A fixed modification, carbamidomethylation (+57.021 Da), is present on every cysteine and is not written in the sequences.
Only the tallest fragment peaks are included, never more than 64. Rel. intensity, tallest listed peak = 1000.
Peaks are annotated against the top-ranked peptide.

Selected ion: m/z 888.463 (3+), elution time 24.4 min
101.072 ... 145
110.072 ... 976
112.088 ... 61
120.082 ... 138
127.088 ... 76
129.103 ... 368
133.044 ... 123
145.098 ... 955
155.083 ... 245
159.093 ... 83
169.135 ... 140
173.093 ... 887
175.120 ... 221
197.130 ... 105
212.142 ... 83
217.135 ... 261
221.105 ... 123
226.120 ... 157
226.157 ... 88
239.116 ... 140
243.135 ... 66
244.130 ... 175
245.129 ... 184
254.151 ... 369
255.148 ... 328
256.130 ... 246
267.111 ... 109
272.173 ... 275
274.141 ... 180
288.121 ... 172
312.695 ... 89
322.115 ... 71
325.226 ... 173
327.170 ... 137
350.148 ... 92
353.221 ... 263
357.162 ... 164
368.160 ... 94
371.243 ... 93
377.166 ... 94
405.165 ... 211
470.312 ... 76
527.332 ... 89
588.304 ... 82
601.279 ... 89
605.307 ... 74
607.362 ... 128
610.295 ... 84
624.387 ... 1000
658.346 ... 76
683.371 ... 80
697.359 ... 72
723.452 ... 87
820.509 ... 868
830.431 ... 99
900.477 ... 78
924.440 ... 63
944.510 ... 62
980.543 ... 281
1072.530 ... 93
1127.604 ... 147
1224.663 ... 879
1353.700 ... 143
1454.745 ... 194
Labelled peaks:
175.12 → y1
272.17 → y2
371.24 → y3
470.31 → y4
527.33 → y5
624.39 → y6
312.70 → y6²⁺
723.45 → y7
820.51 → y8
980.54 → y9
1127.60 → y10
1224.66 → y11
1353.70 → y12
1454.75 → y13
173.09 → b2
274.14 → b3
588.30 → b6
830.43 → b8
605.31 → b11²⁺
255.15 → y2-NH3
607.36 → y6-NH3
155.08 → b2-H2O
256.13 → b3-H2O
327.17 → b4-H2O
683.37 → b7-H2O
145.10 → a2
169.14 → int. PV-CO
197.13 → int. PV
217.14 → int. PF-CO
221.11 → int. HT-H2O
239.12 → int. HT
243.14 → int. LE
244.13 → int. DK
245.13 → int. PF
254.15 → int. VPG
267.11 → int. EH
288.12 → int. TAD
350.15 → int. EHT-H2O
353.22 → int. VPGV
357.16 → int. CPV
368.16 → int. EHT
601.28 → int. PFCPV
110.07 → Imm-H
112.09 → Imm-R-NH3
120.08 → Imm-F
133.04 → Imm-C(cam)
Interpretation: TATADKLELEHTEPFCPVPGVVPR - 99%
Molecular formula: C118H187N31O37S
Organism: Clonorchis sinensis
Observed mass: 2662.367 Da

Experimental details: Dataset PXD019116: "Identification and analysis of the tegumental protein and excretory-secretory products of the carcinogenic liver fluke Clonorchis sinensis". The study covers Rattus norvegicus and Clonorchis sinensis. Recorded for this sample: time: adult stage. Protease used: trypsin. Acquisition was done on LTQ Orbitrap Elite.